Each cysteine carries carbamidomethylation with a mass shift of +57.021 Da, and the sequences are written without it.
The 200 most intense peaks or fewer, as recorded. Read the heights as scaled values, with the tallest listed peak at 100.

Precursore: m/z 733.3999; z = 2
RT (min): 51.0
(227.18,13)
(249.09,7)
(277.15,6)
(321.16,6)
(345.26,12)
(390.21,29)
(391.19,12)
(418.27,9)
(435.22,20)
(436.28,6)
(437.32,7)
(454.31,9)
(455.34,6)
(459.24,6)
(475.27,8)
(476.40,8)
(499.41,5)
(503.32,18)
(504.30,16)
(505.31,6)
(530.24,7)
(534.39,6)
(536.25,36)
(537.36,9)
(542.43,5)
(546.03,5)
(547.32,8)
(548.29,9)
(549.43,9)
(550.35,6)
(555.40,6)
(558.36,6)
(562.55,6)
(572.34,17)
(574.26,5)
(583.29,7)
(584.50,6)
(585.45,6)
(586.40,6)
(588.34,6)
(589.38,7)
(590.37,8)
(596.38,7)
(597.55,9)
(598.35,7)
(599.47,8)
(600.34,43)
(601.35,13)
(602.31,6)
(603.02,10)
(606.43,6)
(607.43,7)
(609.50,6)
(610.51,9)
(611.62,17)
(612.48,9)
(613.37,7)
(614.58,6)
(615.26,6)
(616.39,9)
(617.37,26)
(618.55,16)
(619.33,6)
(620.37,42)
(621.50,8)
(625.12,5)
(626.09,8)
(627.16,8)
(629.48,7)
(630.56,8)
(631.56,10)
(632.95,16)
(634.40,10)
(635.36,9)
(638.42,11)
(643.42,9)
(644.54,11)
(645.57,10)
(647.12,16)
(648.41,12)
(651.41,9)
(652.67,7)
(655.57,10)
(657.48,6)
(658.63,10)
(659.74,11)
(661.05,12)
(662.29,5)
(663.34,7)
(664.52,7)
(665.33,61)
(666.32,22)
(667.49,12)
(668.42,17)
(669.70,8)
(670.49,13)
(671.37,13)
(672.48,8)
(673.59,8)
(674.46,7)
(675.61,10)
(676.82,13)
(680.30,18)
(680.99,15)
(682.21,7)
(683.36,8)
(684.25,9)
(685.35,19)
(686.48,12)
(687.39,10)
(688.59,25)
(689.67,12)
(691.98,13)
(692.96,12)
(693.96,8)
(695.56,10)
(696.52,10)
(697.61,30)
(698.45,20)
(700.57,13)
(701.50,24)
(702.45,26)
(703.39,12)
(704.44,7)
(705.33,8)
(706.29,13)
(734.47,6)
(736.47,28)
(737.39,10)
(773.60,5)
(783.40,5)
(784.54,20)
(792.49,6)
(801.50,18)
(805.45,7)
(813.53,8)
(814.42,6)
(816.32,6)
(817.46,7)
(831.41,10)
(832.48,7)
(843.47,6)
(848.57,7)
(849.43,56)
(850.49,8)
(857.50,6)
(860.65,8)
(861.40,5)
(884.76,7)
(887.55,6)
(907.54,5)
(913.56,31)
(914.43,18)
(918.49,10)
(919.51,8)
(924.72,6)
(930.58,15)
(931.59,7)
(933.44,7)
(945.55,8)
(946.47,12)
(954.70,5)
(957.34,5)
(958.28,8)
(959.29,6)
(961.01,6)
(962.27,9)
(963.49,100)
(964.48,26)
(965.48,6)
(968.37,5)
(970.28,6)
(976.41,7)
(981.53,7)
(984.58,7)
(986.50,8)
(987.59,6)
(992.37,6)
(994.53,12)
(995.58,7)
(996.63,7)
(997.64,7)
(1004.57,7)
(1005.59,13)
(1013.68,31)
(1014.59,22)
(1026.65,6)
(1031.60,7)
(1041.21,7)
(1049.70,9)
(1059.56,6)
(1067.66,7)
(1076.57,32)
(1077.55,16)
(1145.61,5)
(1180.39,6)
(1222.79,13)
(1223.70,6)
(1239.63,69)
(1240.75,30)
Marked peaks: 321.16: y3 +SSK, 435.22: y4 +N, 536.25: y5 +T, 665.33: y6 +E, 736.47: y7 +A, 849.43: y8 +L, 963.49: y9 +N, 1076.57: y10 +L, 1239.63: y11 +Y, 620.37: y11^2+, 227.18: b2 +II, 390.21: b3 +Y, 503.32: b4 +L, 617.37: b5 +N, 801.50: b7 +LA, 930.58: b8 +E, 1031.60: b9 +T, 1145.61: b10 +N, 831.41: y8-H2O, 946.47: y9-NH3, 1059.56: y10-NH3, 600.34: b5-NH3, 913.56: b8-NH3, 589.38: a5, 436.28: y4 isotope, 537.36: y5 isotope, 601.35: b5-NH3 isotope, 666.32: y6 isotope, 737.39: y7 isotope, 850.49: y8 isotope, 914.43: b8-NH3 isotope, 931.59: b8 isotope, 964.48: y9 isotope, 1077.55: y10 isotope, 1240.75: y11 isotope
Likeliest peptide: IIYLNLAETNSSK
Estimated confidence: secure
Mods: none
Elemental formula: C65H108N16O22
Calculated monoisotopic mass: 1464.7824 Da
Mass error: +1.9 ppm
Bond coverage: 9 of 12

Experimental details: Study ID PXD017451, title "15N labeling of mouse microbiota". Conditions of this sample: organism: Mus musculus gut microbiota; material: stool; treatment: 15N-labelled diet; mixture: labelled sample plus unlabelled day 0 reference. Proteins were digested with trypsin. Note that the data were acquired on LTQ Orbitrap Elite with CID fragmentation. Fragment m/z values are accurate only to about 0.5.